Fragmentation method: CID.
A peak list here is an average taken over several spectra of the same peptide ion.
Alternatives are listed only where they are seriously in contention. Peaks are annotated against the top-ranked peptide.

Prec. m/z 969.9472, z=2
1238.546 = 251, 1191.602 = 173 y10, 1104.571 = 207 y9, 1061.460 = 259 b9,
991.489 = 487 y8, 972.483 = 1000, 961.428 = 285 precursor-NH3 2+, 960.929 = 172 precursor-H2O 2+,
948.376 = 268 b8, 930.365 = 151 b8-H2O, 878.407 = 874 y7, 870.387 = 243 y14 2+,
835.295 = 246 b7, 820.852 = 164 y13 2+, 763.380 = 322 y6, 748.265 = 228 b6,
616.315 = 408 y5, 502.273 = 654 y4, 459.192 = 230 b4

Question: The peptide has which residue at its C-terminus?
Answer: Arginine (R).

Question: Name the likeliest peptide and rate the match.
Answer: AQVC[+57.0215]C[+57.0215]ESLIDFNPMVR
ID confidence: 99%

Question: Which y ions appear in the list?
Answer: y4, y5, y6, y7, y8, y9, y10, y13 and y14.

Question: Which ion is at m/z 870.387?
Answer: The m/z 870.387 peak is y14 2+, meaning the last 14 residues (VCCESLIDFNPMVR), charge 2+.

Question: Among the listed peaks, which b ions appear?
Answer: b4, b6, b7, b8 and b9.